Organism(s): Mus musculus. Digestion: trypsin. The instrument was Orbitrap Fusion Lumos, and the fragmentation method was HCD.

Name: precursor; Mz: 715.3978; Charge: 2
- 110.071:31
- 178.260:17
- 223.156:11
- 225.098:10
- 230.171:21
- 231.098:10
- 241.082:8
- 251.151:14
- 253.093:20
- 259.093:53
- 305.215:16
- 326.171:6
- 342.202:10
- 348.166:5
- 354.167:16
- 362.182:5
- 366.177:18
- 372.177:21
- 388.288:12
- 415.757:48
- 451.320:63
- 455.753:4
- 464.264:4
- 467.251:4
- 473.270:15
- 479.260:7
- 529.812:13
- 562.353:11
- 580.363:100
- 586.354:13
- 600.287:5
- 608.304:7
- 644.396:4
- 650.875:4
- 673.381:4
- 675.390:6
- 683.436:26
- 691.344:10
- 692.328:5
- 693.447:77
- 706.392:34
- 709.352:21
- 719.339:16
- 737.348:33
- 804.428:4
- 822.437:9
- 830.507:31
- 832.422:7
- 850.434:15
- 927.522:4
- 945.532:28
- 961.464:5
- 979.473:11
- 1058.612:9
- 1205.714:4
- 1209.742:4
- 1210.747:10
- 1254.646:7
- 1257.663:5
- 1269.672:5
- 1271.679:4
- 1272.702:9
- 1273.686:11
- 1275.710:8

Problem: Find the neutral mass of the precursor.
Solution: That works out to 1428.781 Da: (m/z − 1.00728) × 2.

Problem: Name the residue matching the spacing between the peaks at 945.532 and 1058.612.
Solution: Between the peaks lies a gap of 113.080, matching leucine or isoleucine (L/I), for which the residue mass is 113.084.

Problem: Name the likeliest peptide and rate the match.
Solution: EELLDHLEK(+304.21), 0.99

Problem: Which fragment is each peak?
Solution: imm. H = 110.071, internal HL-CO = 223.156, internal DH-CO = 225.098, a2 = 231.098, b2-H2O = 241.082, internal HL = 251.151, internal DH = 253.093, b2 = 259.093, cleaved tag = 305.215, internal LLD = 342.202, b3-H2O = 354.167, internal LDH = 366.177, b3 = 372.177, y4 2+ = 415.757, y1 = 451.320, y5-H2O 2+ = 464.264, b4-H2O = 467.251, y5 2+ = 473.270, internal LLDH = 479.260, y6 2+ = 529.812, y2-H2O = 562.353, y2 = 580.363, y7 2+ = 586.354, b5 = 600.287, y8 2+ = 650.875, y3 = 693.447, precursor-H2O 2+ = 706.392, a6 = 709.352, b6-H2O = 719.339, b6 = 737.348, a7 = 822.437, y4 = 830.507, b7-H2O = 832.422, b7 = 850.434, y5-H2O = 927.522, y5 = 945.532, b8-H2O = 961.464, b8 = 979.473, y6 = 1058.612

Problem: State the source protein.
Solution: Tropomodulin-1 (Tmod1, P49813), residues 65 to 73.